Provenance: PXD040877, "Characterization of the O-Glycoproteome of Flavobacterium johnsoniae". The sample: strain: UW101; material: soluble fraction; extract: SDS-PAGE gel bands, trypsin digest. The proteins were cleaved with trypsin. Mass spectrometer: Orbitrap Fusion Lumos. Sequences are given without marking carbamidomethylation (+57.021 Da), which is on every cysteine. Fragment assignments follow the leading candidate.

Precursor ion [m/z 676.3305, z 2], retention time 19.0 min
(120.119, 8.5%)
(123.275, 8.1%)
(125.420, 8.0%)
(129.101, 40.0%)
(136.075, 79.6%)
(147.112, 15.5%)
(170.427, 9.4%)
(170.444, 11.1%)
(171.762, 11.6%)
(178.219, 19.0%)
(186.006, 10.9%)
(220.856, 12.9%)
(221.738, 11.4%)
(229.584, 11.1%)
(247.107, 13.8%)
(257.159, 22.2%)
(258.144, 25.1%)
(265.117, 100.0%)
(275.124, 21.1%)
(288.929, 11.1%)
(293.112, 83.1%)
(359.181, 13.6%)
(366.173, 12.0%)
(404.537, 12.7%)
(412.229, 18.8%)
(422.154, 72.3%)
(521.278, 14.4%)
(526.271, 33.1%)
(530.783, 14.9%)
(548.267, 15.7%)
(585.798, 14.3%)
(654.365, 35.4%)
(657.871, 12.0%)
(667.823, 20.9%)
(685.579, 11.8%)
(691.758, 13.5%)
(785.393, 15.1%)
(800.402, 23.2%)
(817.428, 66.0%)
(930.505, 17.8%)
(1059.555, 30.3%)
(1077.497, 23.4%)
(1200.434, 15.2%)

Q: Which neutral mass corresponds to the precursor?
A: Neutral mass: 1350.646 Da; formula: (m/z − 1.00728) × 2.

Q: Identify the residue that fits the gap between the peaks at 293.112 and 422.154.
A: Taking the difference yields 129.042, in agreement with glutamate (E), residue mass 129.043.

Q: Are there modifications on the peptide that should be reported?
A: Modifications to report: none.

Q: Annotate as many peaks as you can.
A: 265.117 = a2; 293.112 = b2; 136.075 = imm Y; 422.154 = b3; 817.428 = y6; 129.101 = y1-H2O; 654.365 = y5; 526.271 = y4; 1059.555 = y8; 258.144 = y2-NH3; 1077.497 = b8; 800.402 = y6-NH3; 257.159 = y2-H2O; 667.823 = prec-NH3 2+; 412.229 = y3; 930.505 = y7; 147.112 = y1; 521.278 = y8-H2O 2+; 585.798 = y9-H2O 2+

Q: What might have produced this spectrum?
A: YEELYKNHQK - 0.99

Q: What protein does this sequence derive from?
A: Cyclic nucleotide-binding protein (Fjoh_4533, A5FB82), residues 148 to 157.

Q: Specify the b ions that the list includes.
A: b2, b3 and b8.

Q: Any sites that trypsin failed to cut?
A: 1, on the C-terminal side of K6.